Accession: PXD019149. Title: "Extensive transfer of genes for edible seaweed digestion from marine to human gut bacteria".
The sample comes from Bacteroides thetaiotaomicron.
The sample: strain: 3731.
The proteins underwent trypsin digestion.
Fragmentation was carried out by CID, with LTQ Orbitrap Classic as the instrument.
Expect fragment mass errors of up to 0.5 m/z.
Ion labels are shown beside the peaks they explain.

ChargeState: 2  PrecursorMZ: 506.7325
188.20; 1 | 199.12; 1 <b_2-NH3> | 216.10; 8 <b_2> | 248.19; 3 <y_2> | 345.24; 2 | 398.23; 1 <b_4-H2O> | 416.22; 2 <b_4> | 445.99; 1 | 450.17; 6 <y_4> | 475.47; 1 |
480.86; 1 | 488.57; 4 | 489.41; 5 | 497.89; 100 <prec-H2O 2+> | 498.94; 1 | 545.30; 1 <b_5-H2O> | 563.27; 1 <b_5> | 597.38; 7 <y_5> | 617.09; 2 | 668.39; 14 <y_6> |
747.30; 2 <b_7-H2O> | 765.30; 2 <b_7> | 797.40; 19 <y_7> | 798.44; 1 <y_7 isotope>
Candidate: NTEAFSDTK [99%]
Modifications: none; Formula: C42H65N11O18; Precursor error: -0.5 ppm; Intensity explained: 89%; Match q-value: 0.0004; Precursor neutral mass: 1011.450 Da